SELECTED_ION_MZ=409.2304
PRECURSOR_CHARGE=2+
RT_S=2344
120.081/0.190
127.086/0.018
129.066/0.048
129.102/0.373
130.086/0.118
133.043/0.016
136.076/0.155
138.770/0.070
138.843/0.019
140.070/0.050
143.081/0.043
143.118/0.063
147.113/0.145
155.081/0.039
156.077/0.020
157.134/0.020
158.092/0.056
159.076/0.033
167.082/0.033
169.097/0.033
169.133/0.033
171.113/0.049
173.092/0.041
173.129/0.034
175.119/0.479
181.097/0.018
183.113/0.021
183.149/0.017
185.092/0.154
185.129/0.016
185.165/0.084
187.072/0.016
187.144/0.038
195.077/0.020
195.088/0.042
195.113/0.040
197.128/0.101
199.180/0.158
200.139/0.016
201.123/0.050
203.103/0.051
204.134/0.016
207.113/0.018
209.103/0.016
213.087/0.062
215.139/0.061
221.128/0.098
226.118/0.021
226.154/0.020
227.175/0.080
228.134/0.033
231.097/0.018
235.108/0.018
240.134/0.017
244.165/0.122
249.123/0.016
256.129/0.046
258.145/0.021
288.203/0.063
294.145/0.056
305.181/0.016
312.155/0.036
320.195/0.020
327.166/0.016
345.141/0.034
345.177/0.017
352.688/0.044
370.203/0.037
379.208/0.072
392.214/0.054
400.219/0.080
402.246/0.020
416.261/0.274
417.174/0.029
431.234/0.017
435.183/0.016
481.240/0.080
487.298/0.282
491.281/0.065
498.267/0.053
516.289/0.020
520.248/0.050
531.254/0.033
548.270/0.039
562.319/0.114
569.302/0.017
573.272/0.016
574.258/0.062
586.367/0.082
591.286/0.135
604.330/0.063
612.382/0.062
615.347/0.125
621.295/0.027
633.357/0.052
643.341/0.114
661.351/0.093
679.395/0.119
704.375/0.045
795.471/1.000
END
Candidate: KESGQLR
Conf.: moderate, 70%
Competing matches: KGESQLR [very weak, 25%]
Measured neutral mass: 816.446 Da
Labelled peaks (best match): 175.12 is y1, 288.20 is y2, 416.26 is y3, 258.15 is b2, 345.18 is b3, 643.34 is b6, 158.09 is y1-NH3, 240.13 is b2-H2O, 327.17 is b3-H2O, 615.35 is a6

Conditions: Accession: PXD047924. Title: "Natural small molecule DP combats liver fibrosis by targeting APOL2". The sample originates from Homo sapiens. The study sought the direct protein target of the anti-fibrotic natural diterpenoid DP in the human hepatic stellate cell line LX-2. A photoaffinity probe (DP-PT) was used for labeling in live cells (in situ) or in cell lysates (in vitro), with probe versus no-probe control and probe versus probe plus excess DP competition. Recorded for this sample: strain: LX-2; material: hepatic stellate cell lysate (in vitro labeling); comparison: 10 µM DP-PT probe versus 10 µM DP-PT probe plus 50 µM DP. Cleavage enzyme: trypsin. The measurements used Q Exactive as the mass spectrometer and HCD for fragmentation.